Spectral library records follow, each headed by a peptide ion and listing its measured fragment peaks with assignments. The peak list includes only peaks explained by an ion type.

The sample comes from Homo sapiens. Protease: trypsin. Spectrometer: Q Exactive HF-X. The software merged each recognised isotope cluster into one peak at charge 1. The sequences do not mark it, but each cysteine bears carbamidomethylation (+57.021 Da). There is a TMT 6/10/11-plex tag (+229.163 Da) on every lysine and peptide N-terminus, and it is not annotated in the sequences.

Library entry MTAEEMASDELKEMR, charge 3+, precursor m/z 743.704
102.055 / 70 = imm. E
104.053 / 96 = imm. M
175.119 / 239 = y1
230.170 / 585 = cleaved tag
306.160 / 284 = y2
333.216 / 79 = a1
361.211 / 112 = b1
462.258 / 90 = b2
533.296 / 71 = b3
662.339 / 151 = b4
791.381 / 291 = b5
905.544 / 87 = y5
922.422 / 83 = b6
993.457 / 41 = b7
1016.579 / 39 = y6-H2O
1034.588 / 300 = y6
1195.518 / 94 = b9
1236.647 / 86 = y8
1307.682 / 59 = y9
1438.725 / 50 = y10
1567.769 / 65 = y11
1767.846 / 56 = y13
1794.902 / 51 = b12
1923.943 / 99 = b13
2229.097 / 999 = precursor
Reliability: 99%

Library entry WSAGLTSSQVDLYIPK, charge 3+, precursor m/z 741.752
101.071 / 48 = imm. Q
136.076 / 177 = imm. Y
171.076 / 28 = TS-H2O internal
189.087 / 21 = TS internal
201.123 / 29 = DL-CO internal
215.103 / 23 = VD internal
216.098 / 72 = SQ internal
229.118 / 29 = DL internal
230.170 / 292 = cleaved tag
237.168 / 28 = y2++
303.130 / 27 = SSQ internal
343.161 / 31 = QVD internal
376.276 / 217 = y1
416.250 / 32 = b1
473.329 / 999 = y2
503.281 / 31 = b2
574.319 / 50 = b3
586.413 / 102 = y3
631.340 / 160 = b4
716.429 / 50 = a5
744.424 / 268 = b5
749.476 / 71 = y4
827.461 / 116 = b6-H2O
845.472 / 303 = b6
914.493 / 153 = b7-H2O
932.505 / 84 = b7
977.587 / 20 = y6
1001.524 / 77 = b8-H2O
1019.537 / 59 = b8
1129.583 / 30 = b9-H2O
1147.593 / 49 = b9
1246.662 / 31 = b10
1361.691 / 90 = b11
Reliability: 99%

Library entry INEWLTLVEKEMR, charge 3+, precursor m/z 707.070
102.055 / 20 = imm. E
112.087 / 17 = imm. R-NH3
158.093 / 23 = y1-NH3
159.092 / 155 = imm. W
175.119 / 137 = y1
229.119 / 32 = VE internal
230.171 / 370 = cleaved tag
244.093 / 45 = NE internal
306.160 / 225 = y2
315.259 / 82 = a1
343.255 / 81 = b1
430.173 / 28 = NEW internal
457.298 / 53 = b2
487.309 / 26 = EK internal
558.347 / 48 = a3
586.341 / 224 = b3
744.425 / 62 = a4
772.419 / 178 = b4
775.434 / 17 = y4-NH3
792.461 / 93 = y4
885.506 / 82 = b5
904.477 / 27 = y5-NH3
921.504 / 56 = y5
968.542 / 40 = b6-H2O
986.553 / 71 = b6
1003.545 / 22 = y6-NH3
1020.573 / 78 = y6
1099.637 / 25 = b7
1133.657 / 73 = y7
1198.703 / 21 = b8
1234.704 / 139 = y8
1347.788 / 79 = y9
1533.866 / 85 = y10
1786.052 / 31 = a11
1814.051 / 81 = b11
2119.201 / 999 = precursor
Reliability: 99%

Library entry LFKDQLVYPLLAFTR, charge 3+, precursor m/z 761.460
120.081 / 236 = imm. F
136.076 / 223 = imm. Y
158.093 / 42 = y1-NH3
175.119 / 236 = y1
183.149 / 110 = PL-CO internal
211.144 / 103 = PL internal
230.170 / 668 = cleaved tag
259.140 / 67 = y2-NH3
276.167 / 34 = y2
315.259 / 78 = a1
324.228 / 75 = PLL internal
343.254 / 110 = b1
395.266 / 41 = PLLA internal
406.209 / 35 = y3-NH3
490.323 / 61 = b2
494.272 / 66 = y4
607.357 / 122 = y5
800.469 / 35 = y7-NH3
817.494 / 453 = y7
847.583 / 44 = b3
962.608 / 902 = b4
980.557 / 328 = y8
1062.673 / 76 = a5
1079.626 / 199 = y9
1090.669 / 619 = b5
1175.756 / 315 = a6
1192.708 / 65 = y10
1203.752 / 674 = b6
1274.825 / 128 = a7
1302.821 / 614 = b7
1303.743 / 43 = y11-NH3
1320.769 / 207 = y11
1435.790 / 64 = y12
1465.883 / 407 = b8
1676.021 / 159 = b10
2282.369 / 999 = precursor
Reliability: 99%

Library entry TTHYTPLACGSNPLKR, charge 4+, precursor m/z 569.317
110.071 / 330 = imm. H
112.087 / 76 = imm. R-NH3
136.076 / 999 = imm. Y
158.092 / 153 = y1-NH3
175.119 / 719 = y1
230.170 / 908 = cleaved tag
282.181 / 73 = PLA internal
331.217 / 69 = b1
414.255 / 87 = b2-H2O
432.265 / 321 = b2
541.329 / 727 = a3
704.392 / 150 = a4
725.486 / 77 = y4-NH3
732.388 / 199 = b4
742.513 / 111 = y4
815.424 / 144 = b5-H2O
833.434 / 222 = b5
1000.609 / 146 = y7
1160.639 / 342 = y8
1231.677 / 833 = y9
1344.761 / 385 = y10
1441.814 / 740 = y11
Reliability: 99%

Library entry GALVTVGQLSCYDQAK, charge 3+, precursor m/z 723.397
101.071 / 120 = imm. Q
133.043 / 152 = imm. C(cam)
136.076 / 356 = imm. Y
173.128 / 89 = VT-CO internal
186.087 / 189 = GQ internal
201.123 / 132 = VT internal
230.170 / 914 = cleaved tag
248.070 / 121 = SC internal
285.155 / 89 = VGQ internal
358.228 / 177 = b2
376.275 / 859 = y1
443.317 / 71 = a3
447.312 / 567 = y2
471.313 / 522 = b3
542.386 / 71 = a4
558.344 / 239 = y3-NH3
570.381 / 632 = b4
575.372 / 582 = y3
653.418 / 828 = b5-H2O
671.428 / 999 = b5
752.487 / 354 = b6-H2O
770.497 / 340 = b6
827.519 / 423 = b7
853.462 / 283 = y5
927.582 / 81 = a8
955.577 / 385 = b8
1013.492 / 156 = y6
1068.660 / 98 = b9
1100.524 / 277 = y7
Reliability: 99%